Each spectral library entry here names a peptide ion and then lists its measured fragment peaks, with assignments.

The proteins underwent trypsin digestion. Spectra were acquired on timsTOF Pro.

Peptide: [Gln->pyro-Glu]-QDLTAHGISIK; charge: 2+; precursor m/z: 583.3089
-----
  327.694;17 y6++
  328.194;24
  342.687;15
  413.736;18 y8++
  423.176;29
  423.192;21 b4-H2O+
  436.643;18
  437.694;15
  441.195;22 b4+
  444.122;14
  463.655;18
  464.696;19
  469.996;16
  470.778;14
  480.246;15
  494.211;14 b5-H2O+
  517.325;50 y5+
  539.258;15
  559.786;19
  565.788;15
  568.097;17
  576.757;17
  585.269;18
  621.292;26 a6+
  645.271;21
  649.286;56 b6+
  654.383;100 y6+
  656.291;15
  662.296;16
  706.315;71 b7+
  707.426;25 y7-H2O+
  725.424;84 y7+
  734.341;18
  757.386;15
  791.389;17 a8+
  819.382;31 b8+
  827.475;27
  878.428;16 a9+
  888.417;52 b9-H2O+
  906.423;35 b9+
-----
How sure: 99%